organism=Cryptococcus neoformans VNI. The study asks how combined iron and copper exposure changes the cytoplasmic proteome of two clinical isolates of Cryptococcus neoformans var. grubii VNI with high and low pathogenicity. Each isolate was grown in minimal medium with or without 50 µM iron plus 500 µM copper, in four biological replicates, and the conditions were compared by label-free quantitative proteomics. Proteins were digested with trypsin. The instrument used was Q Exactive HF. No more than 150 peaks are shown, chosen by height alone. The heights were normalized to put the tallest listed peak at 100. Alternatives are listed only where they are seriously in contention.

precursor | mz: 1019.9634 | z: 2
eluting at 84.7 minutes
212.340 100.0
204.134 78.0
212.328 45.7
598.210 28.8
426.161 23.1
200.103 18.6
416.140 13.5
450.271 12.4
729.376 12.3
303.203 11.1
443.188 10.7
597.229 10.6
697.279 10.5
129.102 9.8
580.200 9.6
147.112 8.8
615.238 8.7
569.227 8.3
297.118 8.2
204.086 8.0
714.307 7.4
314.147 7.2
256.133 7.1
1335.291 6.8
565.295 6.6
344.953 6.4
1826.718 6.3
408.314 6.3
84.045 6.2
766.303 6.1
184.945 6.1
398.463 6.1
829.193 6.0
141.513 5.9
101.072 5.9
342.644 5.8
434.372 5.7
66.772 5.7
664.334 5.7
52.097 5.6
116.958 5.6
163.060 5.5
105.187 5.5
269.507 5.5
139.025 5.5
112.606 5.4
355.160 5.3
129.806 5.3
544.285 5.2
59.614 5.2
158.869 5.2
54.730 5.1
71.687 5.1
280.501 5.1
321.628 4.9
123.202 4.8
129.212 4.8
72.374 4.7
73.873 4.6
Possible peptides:
1. QANEGDVSGPAPGM[Oxidation]FDFVGK - almost certain
Formula: C88H131N23O31S | Monoisotopic mass: 2037.9102 Da | Precursor error: +1.0 ppm | Matched intensity: 43% | Cleavages seen: 10 of 19 | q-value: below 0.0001 | Organism: Cryptococcus neoformans | Measured neutral mass: 2037.912 Da
Ions assigned: 147.112 [y1], 204.134 [y2], 303.203 [y3], 450.271 [y4], 565.295 [y5], 200.103 [b2], 314.147 [b3], 443.188 [b4], 615.238 [b6], 714.307 [b7], 129.102 [y1-H2O], 297.118 [b3-NH3], 426.161 [b4-NH3], 597.229 [b6-H2O], 598.210 [b6-NH3], 697.279 [b7-NH3], 101.072 [a1], 416.140 [NEGD internal], 84.045 [immonium E-H2O]